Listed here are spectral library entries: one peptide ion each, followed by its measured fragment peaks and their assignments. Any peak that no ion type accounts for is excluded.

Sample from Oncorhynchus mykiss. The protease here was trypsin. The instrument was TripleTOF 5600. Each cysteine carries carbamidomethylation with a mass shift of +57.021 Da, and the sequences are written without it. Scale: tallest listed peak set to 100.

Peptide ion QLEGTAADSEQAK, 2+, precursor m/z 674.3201
pic 665.3162 / 100 prec-H2O++
pic 1106.4950 / 92 y11
pic 819.3834 / 84 y8
pic 977.4612 / 76 y10
pic 677.3030 / 61 y6
pic 748.3554 / 48 y7
pic 512.2271 / 30 b5-NH3
pic 562.2858 / 30 y5
pic 225.1224 / 23 b2-NH3
pic 959.4329 / 18 y10-H2O
pic 731.3228 / 15 y7-NH3
pic 802.3472 / 15 y8-NH3
pic 984.4315 / 15 b10-H2O
pic 1089.4769 / 15 y11-NH3
pic 1219.5570 / 8 y12
Confidence in the match: high

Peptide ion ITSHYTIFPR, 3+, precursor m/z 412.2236
pic 1121.5754 / 100 y9
pic 633.3720 / 58 y5
pic 796.4329 / 53 y6
pic 215.1386 / 27 b2
pic 326.1422 / 22 internal TSH
pic 439.2314 / 19 b4
pic 419.2361 / 17 y3
pic 532.3172 / 16 y4
pic 933.4788 / 15 y7
pic 308.1320 / 9 internal TSH-H2O
pic 675.3489 / 9 a6
pic 255.1487 / 7 y2-NH3
pic 703.3427 / 7 b6
pic 1020.5217 / 2 y8
Confidence in the match: high

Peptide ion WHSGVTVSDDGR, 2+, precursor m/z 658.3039
pic 992.4802 / 100 y10
pic 905.4312 / 37 y9
pic 324.1436 / 33 b2
pic 749.3386 / 23 y7
pic 232.1367 / 19 y2
pic 347.1663 / 14 y3
pic 296.1467 / 14 a2
pic 650.2938 / 9 b6-H2O
pic 767.3719 / 9 b7
pic 1111.5284 / 9 y11-H2O
Confidence in the match: high

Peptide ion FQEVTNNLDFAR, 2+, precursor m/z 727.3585
pic 950.4678 / 100 y8
pic 1178.5990 / 86 y10
pic 1049.5378 / 59 y9
pic 276.1297 / 40 b2
pic 393.2187 / 25 y3
pic 259.1086 / 25 b2-NH3
pic 508.2489 / 25 y4
pic 849.4056 / 15 y7
pic 1289.5873 / 15 y11-NH3
pic 387.1630 / 10 b3-H2O
pic 1161.5681 / 10 y10-NH3
pic 1306.6379 / 10 y11
Confidence in the match: high